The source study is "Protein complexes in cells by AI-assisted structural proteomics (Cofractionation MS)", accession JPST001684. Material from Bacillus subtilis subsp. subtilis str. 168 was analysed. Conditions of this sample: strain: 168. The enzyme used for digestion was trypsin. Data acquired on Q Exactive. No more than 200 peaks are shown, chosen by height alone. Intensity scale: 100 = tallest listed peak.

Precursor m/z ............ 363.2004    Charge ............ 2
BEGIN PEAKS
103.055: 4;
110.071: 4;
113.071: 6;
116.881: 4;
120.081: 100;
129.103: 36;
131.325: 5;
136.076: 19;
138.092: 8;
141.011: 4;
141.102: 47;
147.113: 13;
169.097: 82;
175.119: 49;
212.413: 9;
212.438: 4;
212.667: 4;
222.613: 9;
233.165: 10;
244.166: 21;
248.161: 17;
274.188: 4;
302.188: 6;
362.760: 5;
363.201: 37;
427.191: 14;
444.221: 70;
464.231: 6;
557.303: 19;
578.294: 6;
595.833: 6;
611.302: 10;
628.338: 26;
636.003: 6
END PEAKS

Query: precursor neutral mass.
724.386 Da. Working: subtract the proton mass 1.00728 from the m/z, then multiply by 2.

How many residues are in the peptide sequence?
A total of 7 residues.

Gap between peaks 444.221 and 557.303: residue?
The separation is 113.082, consistent with leucine or isoleucine (L/I) at residue mass 113.084.

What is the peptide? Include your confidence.
PALPGDR (95%)

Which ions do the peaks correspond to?
169.097 is b2, 444.221 is y4, 175.119 is y1, 141.102 is a2, 363.201 is p++, 628.338 is y6, 557.303 is y5, 427.191 is y4-NH3, 611.302 is y6-NH3, 222.613 is y4++